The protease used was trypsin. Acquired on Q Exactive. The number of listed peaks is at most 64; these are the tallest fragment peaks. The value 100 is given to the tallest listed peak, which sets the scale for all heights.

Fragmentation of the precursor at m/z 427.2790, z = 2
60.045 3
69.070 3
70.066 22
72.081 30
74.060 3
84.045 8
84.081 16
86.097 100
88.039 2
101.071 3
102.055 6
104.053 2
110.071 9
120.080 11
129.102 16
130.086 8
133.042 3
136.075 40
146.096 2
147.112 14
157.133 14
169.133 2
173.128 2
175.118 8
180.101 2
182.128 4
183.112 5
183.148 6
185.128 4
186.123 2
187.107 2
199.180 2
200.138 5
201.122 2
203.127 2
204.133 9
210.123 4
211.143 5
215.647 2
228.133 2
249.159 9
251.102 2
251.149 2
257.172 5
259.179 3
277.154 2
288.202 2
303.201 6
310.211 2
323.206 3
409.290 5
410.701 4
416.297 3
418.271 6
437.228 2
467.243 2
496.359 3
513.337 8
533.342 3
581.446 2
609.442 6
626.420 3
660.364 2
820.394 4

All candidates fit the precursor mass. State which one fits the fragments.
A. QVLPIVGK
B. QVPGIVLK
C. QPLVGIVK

Answer: A

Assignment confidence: high, 98%
Peak assignments: immonium L/I (86.10); immonium V (72.08); immonium P (70.07); immonium K-NH3 (84.08); y1-H2O (129.10); y1 (147.11); y2 (204.13); y1-NH3 (130.09); y5 (513.34); immonium Q-NH3 (84.05); y3 (303.20); precursor-H2O++ (418.27); internal LP-CO (183.15); a2 (200.14); internal LP (211.14); y5++ (257.17); b2-H2O (210.12); b3-H2O (323.21); a1 (101.07); y6 (626.42); b5-H2O (533.34); y2-H2O (186.12); internal VLP (310.21); b2 (228.13); y2-NH3 (187.11)